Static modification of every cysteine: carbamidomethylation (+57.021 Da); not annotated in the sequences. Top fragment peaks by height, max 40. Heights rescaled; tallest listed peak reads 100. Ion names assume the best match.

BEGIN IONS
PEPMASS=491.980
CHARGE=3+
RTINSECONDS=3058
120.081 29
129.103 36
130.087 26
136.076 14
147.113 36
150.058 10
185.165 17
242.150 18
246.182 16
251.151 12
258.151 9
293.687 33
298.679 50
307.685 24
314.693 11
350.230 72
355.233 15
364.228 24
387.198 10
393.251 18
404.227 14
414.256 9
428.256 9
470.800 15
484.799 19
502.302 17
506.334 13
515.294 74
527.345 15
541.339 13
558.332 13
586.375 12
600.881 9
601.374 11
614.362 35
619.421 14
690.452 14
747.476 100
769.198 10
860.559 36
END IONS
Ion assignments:
147.113  y(1)+
246.182  y(2)+
393.251  y(3)+
506.334  y(4)+
619.421  y(5)+
690.452  y(6)+
747.476  y(7)+
860.559  y(8)+
387.198  b(3)+
515.294  b(4)+
258.151  b(4)++
614.362  b(5)+
307.685  b(5)++
364.228  b(6)++
428.256  b(8)++
484.799  b(9)++
541.339  b(10)++
129.103  y(1)-H2O+
130.087  y(1)-NH3+
586.375  y(11)-NH3++
298.679  b(5)-H2O++
242.150  LGA internal
355.233  LGAL internal
120.081  immonium F
First choice: RETKVLGALLFVK, 90%
Formula: C69H120N18O17 | Explained intensity: 70% | Cleavages seen: 10 of 12 | From protein: Trafficking protein particle complex subunit 5 (TRAPPC5, Q8IUR0) | Protein positions: 78-90 | Measured neutral mass: 1472.918 Da | Residues whose order the peaks leave open: R1-T3

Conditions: The sample was obtained from Homo sapiens. Proteins were subjected to digestion with trypsin. The experiment used HCD for fragmentation.